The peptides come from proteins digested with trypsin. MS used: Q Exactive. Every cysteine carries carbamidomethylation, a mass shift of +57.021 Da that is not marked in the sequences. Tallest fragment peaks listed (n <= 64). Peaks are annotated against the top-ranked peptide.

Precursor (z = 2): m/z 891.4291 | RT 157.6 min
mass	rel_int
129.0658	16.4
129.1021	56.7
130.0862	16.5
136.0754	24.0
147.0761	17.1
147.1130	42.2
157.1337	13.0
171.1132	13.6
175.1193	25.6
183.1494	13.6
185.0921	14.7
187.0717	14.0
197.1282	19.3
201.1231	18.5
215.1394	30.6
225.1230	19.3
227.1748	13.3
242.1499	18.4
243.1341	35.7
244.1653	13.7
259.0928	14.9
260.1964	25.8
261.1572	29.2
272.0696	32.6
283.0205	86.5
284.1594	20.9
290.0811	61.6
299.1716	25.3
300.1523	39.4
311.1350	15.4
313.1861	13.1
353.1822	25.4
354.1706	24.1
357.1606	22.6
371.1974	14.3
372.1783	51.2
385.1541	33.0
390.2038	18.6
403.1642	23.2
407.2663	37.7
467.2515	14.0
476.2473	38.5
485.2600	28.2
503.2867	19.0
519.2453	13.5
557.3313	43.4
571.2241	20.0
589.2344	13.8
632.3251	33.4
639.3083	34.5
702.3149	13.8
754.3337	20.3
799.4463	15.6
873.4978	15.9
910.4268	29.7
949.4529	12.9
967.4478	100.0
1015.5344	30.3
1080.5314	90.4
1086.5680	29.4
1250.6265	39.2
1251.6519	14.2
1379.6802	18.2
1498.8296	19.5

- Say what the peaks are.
  147.1130 -> y1, 261.1572 -> y2, 476.2473 -> y4, 639.3083 -> y5, 754.3337 -> y6, 910.4268 -> y8, 967.4478 -> y9, 1080.5314 -> y10, 1250.6265 -> y12, 1379.6802 -> y13, 290.0811 -> b2, 403.1642 -> b3, 589.2344 -> b5, 702.3149 -> b6, 129.1021 -> y1-H2O, 130.0862 -> y1-NH3, 272.0696 -> b2-H2O, 385.1541 -> b3-H2O, 571.2241 -> b5-H2O, 136.0754 -> imm(Y)

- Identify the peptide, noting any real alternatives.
  ECIEGIIGGVDYSQNK
Certainty: highly likely

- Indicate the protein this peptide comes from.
  Dynein light chain Tctex-type 1 (dynlt3, Q6TGT3), residues 23 to 38.

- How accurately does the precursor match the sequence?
  The calculated m/z comes out at 891.4224, for an error of +7.6 ppm.

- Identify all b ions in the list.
  b2, b3, b5 and b6.